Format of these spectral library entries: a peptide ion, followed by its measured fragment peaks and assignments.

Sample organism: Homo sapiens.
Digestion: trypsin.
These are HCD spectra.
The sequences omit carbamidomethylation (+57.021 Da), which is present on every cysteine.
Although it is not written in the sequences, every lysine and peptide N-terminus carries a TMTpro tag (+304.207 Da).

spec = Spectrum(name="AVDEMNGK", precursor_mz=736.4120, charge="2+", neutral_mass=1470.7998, mz=[110.071, 158.092, 175.119, 227.752, 230.172, 232.180, 233.182, 290.145, 305.217, 318.179, 348.258, 376.254, 388.289, 451.322, 475.321, 508.344, 590.348, 622.386, 691.401, 719.390, 727.902, 753.427, 822.438, 850.434, 882.473, 964.475, 997.498, 1021.495, 1096.563, 1167.597, 1242.643, 1292.663, 1293.653, 1296.664, 1298.669, 1309.684, 1310.676, 1311.670, 1314.688, 1316.686], intensity=[129, 113, 568, 119, 565, 165, 342, 193, 595, 131, 283, 801, 224, 372, 323, 587, 806, 435, 167, 594, 165, 367, 134, 284, 383, 377, 246, 150, 201, 202, 121, 135, 257, 139, 225, 377, 826, 999, 660, 644], assignment=["", "", "", "", "", "", "", "", "tag ion", "", "a1", "b1", "", "y1", "b2", "y2", "b3", "y3", "a4", "b4", "precursor-NH3++", "y4", "a5", "b5", "y5", "b6", "y6", "b7", "y7", "", "", "", "", "", "", "", "", "", "", ""])
Confidence: 0.90

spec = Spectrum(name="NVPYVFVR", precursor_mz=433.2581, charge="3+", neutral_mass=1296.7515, mz=[110.071, 115.087, 116.071, 120.081, 136.075, 142.097, 158.092, 175.119, 219.149, 230.171, 233.128, 235.144, 247.144, 257.160, 261.123, 263.139, 274.187, 305.216, 360.191, 390.723, 391.264, 404.229, 405.284, 410.207, 418.255, 419.258, 421.255, 490.332, 491.280, 503.298, 507.258, 518.327, 520.323, 521.287, 683.386, 750.447, 753.374, 763.413, 778.442, 780.438], intensity=[46, 16, 24, 110, 104, 33, 48, 246, 130, 17, 220, 44, 94, 99, 135, 53, 55, 68, 62, 19, 131, 85, 17, 31, 25, 999, 230, 233, 17, 19, 21, 519, 406, 21, 430, 26, 46, 18, 41, 289], assignment=["", "", "", "imm(F)", "imm(Y)", "", "y1-NH3", "y1", "int VF-CO", "", "int PY-CO", "int YV-CO", "int VF", "y2-NH3", "int PY", "int YV", "y2", "tag ion", "int VPY", "y6++", "a1", "y3-NH3", "", "int YVF", "", "b1", "y3", "a2", "", "y4-NH3", "int PYVF", "b2", "y4", "", "y5", "a4", "", "y6-NH3", "b4", "y6"])
Confidence: 0.99

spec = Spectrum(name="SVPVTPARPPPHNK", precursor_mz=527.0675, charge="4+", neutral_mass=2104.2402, mz=[110.071, 169.133, 197.128, 230.171, 246.158, 294.688, 298.176, 305.216, 311.687, 325.198, 371.564, 388.290, 392.247, 394.746, 426.246, 428.223, 451.321, 463.321, 473.305, 490.312, 491.315, 497.293, 499.312, 556.840, 565.363, 659.387, 687.437, 702.422, 709.912, 759.450, 799.475, 807.972, 891.568, 892.556, 893.556, 896.568, 898.572, 993.576, 1161.646, 1162.650], intensity=[135, 103, 82, 85, 51, 169, 57, 127, 113, 108, 90, 78, 289, 60, 104, 47, 157, 103, 75, 45, 999, 73, 53, 230, 209, 350, 213, 82, 224, 52, 55, 103, 94, 180, 188, 131, 155, 70, 57, 78], assignment=["imm(H)", "int VP-CO", "int VP", "", "", "", "int PVT", "tag ion", "", "int PAR", "", "", "b1", "", "int TPAR", "", "y1", "a2", "b2-H2O", "", "b2", "y6++", "", "b8++", "y2", "y9++", "b4", "y3", "y10++", "y11++", "y4", "y12++", "", "", "", "", "", "y6", "", ""])
Confidence: 0.99